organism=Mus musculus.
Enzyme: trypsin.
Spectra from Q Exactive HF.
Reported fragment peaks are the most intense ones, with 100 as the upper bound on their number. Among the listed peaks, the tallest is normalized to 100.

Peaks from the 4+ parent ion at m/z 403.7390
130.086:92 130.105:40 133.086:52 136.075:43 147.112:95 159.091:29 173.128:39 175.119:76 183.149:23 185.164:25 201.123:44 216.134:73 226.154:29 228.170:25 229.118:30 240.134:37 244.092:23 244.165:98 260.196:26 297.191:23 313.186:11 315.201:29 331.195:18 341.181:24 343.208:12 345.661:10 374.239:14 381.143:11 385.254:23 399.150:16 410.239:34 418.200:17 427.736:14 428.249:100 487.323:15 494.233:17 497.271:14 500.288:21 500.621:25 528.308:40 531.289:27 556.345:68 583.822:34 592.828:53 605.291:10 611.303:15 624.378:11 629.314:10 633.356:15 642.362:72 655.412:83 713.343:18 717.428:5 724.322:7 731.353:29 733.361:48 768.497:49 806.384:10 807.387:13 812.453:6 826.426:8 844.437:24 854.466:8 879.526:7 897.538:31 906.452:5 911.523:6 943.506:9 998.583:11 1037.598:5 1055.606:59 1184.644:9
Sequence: ISKVEGTEIVKPSPK
Match probability: 0.99
Also possible: none
Modifications: none
Theoretical neutral mass: 1610.9243 Da
Error: +1.6 ppm
Protein's organism: Mus musculus
Observed mass: 1610.927 Da
Order not fixed by the main ion series: none
Peaks accounted for: y4 = 428.249; y2 = 244.165; y1 = 147.112; y1-NH3 = 130.086; y6 = 655.412; internal-SK = 216.134; y12^2 = 642.362; y5 = 556.345; y10 = 1055.606; y11^2 = 592.828; y7 = 768.497; b2 = 201.123; y10^2 = 528.308; a2 = 173.128; y11-H2O^2 = 583.822; y4-H2O = 410.239; y8 = 897.538; internal-VE = 229.118; internal-SKV = 315.201; y2-H2O = 226.154; internal-KV = 228.170; y14^3 13C = 500.621; b8 = 844.437; internal-SKV-H2O = 297.191; y14^3 = 500.288; y3 = 331.195; y12-H2O^2 = 633.356; y3-H2O = 313.186; y9 = 998.583; y11 = 1184.644; b8-H2O = 826.426; y8-H2O = 879.526; y10-H2O = 1037.598